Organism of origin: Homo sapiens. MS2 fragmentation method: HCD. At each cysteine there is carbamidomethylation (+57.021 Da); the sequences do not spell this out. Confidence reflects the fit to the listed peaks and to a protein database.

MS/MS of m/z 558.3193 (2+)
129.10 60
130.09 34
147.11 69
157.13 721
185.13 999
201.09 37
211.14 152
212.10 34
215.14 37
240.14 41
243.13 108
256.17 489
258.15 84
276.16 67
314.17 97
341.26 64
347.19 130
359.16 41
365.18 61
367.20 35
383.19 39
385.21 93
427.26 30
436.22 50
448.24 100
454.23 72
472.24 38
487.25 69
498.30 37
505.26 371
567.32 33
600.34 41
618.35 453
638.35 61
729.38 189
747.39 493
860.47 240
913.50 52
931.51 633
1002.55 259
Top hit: IAALELGTAEK (99%)
Mods: none
Formula: C49H86N12O17
Precursor error: +0.6 ppm
Explained intensity: 90%
Bond coverage: 10 of 10
Protein: Rap1 GTPase-GDP dissociation stimulator 1 (RAP1GDS1, P52306)
Taxon: Homo sapiens
Neutral mass: 1114.624 Da
Order not fixed by the main ion series: none
Marked peaks: 147.11 y1, 276.16 y2, 347.19 y3, 448.24 y4, 505.26 y5, 618.35 y6, 747.39 y7, 860.47 y8, 931.51 y9, 1002.55 y10, 185.13 b2, 256.17 b3, 498.30 b5, 129.10 y1-H2O, 130.09 y1-NH3, 258.15 y2-H2O, 487.25 y5-H2O, 600.34 y6-H2O, 729.38 y7-H2O, 913.50 y9-H2O, 157.13 a2, 201.09 int. AE, 215.14 int. LE-CO, 243.13 int. LE, 314.17 int. ALE, 359.16 int. GTAE, 385.21 int. AALE, 427.26 int. ALEL